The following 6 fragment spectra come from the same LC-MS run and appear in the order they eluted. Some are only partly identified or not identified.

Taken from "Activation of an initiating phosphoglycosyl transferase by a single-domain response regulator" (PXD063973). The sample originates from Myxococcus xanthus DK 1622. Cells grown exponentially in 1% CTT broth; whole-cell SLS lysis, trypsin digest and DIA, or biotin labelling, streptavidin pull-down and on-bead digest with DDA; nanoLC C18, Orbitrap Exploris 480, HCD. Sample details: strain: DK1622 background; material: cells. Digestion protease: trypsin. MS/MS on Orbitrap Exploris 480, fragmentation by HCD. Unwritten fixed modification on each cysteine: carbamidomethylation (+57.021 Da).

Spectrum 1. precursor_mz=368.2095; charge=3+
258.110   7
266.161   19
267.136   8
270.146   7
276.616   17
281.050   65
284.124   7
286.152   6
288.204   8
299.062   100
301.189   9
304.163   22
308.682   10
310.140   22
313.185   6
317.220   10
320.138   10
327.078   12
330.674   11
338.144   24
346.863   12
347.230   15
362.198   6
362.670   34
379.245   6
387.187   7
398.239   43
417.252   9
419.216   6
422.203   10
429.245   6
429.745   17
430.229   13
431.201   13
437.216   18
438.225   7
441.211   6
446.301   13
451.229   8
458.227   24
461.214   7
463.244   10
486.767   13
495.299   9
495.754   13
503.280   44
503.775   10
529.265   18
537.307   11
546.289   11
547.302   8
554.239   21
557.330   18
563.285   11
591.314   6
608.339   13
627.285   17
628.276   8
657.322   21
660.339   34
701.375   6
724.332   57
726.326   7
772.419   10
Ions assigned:
347.23 → y3
446.30 → y4
387.19 → b3
458.23 → b4
529.27 → b5
657.32 → b6
557.33 → y5-NH3
430.23 → a4
Proposed peptide: KEEAAQVLSK
Est. probability: 55%
Not ruled out: something else, 45%
Measured neutral mass: 1101.607 Da
Likely co-fragmented peptide: KVPPDAPPPGK [z=3] - y3 301.19, y4 398.24, b5 537.31, b6 608.34

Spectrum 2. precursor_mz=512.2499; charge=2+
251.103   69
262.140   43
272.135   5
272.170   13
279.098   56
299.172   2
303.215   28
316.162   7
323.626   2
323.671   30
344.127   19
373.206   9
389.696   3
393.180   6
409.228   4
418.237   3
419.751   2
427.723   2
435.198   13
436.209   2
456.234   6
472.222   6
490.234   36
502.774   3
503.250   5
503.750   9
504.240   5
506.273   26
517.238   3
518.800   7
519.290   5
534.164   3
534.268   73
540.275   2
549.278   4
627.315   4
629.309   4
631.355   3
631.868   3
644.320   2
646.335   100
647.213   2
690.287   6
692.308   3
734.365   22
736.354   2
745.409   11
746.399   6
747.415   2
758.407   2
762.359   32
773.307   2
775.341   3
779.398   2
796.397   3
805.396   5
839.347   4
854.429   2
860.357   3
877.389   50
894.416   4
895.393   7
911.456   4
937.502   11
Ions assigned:
262.14 → y2
393.18 → y3
490.23 → y4
272.14 → b2
435.20 → b3
534.27 → b4
316.16 → b5²⁺
762.36 → b6
877.39 → b7
472.22 → y4-H2O
517.24 → b4-NH3
860.36 → b7-NH3
506.27 → a4
734.37 → a6
503.25 → prec-H2O²⁺
344.13 → int. PMD
Proposed peptide: RDYVPMDK
Est. probability: 85%
Not ruled out: something else, 15%
Calculated monoisotopic mass: 1022.4855 Da; Error: -0.3 ppm; Intensity explained: 43%; Source protein: Citrate synthase (gltA, Q1D6L0); Measured neutral mass: 1022.485 Da

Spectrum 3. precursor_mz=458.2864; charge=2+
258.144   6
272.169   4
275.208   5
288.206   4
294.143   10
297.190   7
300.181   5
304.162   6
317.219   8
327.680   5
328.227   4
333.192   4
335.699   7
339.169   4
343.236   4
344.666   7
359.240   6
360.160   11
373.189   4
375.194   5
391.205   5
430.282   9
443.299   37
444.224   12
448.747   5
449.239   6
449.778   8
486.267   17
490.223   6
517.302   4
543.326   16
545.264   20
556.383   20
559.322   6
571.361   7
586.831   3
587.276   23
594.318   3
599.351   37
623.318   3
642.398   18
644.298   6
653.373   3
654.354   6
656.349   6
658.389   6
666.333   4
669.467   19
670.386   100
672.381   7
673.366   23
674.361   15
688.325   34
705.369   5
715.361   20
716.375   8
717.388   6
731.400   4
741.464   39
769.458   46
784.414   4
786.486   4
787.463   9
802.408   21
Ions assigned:
317.22 → y3
373.19 → b3
486.27 → b4
599.35 → b5
300.18 → b5²⁺
670.39 → b6
335.70 → b6²⁺
769.46 → b7
741.46 → y7-H2O
653.37 → b6-NH3
571.36 → a5
642.40 → a6
449.78 → prec-NH3²⁺
Proposed peptide: RESILAVK
Est. probability: 35%
Not ruled out: something else, 65%
Measured neutral mass: 914.558 Da

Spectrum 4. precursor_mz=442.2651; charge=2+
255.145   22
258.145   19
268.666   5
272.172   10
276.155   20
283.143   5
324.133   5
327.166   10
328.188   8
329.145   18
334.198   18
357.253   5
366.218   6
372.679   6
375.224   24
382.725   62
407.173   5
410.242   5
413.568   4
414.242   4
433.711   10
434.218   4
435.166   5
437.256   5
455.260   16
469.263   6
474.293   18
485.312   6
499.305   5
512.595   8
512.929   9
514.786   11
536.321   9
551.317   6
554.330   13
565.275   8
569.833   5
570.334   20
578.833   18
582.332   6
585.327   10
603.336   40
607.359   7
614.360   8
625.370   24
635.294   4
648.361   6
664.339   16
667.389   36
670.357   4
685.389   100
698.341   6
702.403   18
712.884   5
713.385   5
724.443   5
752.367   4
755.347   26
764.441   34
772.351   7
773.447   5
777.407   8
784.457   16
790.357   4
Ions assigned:
357.25 → y3
485.31 → y4
614.36 → y5
685.39 → y6
784.46 → y7
667.39 → y6-H2O
334.20 → y6-H2O²⁺
329.15 → int. AEQ
Proposed peptide: VVAEQLPK
Est. probability: 80%
Not ruled out: something else, 20%
Measured neutral mass: 882.516 Da

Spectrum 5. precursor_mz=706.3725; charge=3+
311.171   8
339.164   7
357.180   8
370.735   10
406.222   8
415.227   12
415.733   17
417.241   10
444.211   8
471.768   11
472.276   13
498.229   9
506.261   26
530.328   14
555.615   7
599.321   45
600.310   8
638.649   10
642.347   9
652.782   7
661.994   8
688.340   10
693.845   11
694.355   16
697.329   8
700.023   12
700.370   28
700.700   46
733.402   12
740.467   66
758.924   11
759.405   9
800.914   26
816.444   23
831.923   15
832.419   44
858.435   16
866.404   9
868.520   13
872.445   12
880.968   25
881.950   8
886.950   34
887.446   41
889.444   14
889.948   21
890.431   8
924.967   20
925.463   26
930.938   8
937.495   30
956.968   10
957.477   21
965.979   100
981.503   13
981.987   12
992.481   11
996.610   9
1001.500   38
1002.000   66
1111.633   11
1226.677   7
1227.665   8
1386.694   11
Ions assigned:
733.40 → y7
758.92 → y14²⁺
816.44 → y15²⁺
880.97 → y16²⁺
937.50 → y17²⁺
357.18 → b3
415.23 → y8-NH3²⁺
872.45 → y16-NH3²⁺
339.16 → b3-H2O
700.37 → prec-H2O³⁺
700.70 → prec-NH3³⁺
Proposed peptide: ENIEDAVEKDKISDSIIAK
Est. probability: 70%
Not ruled out: something else, 30%
Measured neutral mass: 2116.096 Da

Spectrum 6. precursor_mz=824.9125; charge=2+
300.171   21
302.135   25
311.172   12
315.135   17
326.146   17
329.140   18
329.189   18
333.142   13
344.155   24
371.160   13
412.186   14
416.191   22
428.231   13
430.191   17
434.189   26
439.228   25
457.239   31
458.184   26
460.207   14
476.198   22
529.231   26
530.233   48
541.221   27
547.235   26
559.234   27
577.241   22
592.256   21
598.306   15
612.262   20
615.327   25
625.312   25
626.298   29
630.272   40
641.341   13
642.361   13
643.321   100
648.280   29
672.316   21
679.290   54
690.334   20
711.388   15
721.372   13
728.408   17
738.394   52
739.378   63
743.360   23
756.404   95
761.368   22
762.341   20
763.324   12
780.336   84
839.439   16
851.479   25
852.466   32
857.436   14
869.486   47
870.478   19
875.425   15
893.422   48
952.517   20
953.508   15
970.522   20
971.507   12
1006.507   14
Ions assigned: nothing assigned
Proposed peptide: not identified
Measured neutral mass: 1647.810 Da